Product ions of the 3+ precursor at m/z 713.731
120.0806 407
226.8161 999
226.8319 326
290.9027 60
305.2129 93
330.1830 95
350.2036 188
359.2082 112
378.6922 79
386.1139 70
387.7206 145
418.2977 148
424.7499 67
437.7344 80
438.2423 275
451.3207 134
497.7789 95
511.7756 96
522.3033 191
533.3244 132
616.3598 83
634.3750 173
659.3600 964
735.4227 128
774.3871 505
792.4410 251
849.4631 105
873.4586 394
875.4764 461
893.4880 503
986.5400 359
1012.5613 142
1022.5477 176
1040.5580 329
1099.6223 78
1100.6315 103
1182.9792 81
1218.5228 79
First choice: (tmtpro)-LDTTGTFILVDHSIFR (0.99)
Formula: C92[13C]7H156N22[15N]2O28 | Calculated monoisotopic mass: 2138.1696 Da | Backbone bonds with an ion: 12 of 15 | Protein match: Copper-containing nitrite reductase (Bd2608, Q6MK08) | Protein positions: 293-308 | Precursor neutral mass: 2138.171 Da
Marked peaks:
ion	m/z
immonium F	120.0806
tag ion	305.2129
y(5)(2+)	330.1830
y(6)-18(2+)	378.6922
b(1)	418.2977
y(4)	522.3033
b(2)	533.3244
b(3)-18	616.3598
b(3)	634.3750
y(5)	659.3600
b(4)	735.4227
y(6)	774.3871
b(5)	792.4410
y(7)	873.4586
b(6)-18	875.4764
b(6)	893.4880
y(8)	986.5400
a(7)	1012.5613
b(7)-18	1022.5477
b(7)	1040.5580
y(9)	1099.6223
y(9) iso1	1100.6315

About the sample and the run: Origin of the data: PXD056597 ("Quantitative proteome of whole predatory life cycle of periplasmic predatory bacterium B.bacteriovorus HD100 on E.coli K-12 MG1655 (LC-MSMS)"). The sample analysed here came from Bdellovibrio bacteriovorus HD100. Experimental condition: strain: HD100 and K-12 MG1655; material: cell pellet; genotype: wild type; medium: Ca/HEPES buffer. Protein digestion was performed with trypsin. Acquisition was done on Orbitrap Fusion Lumos.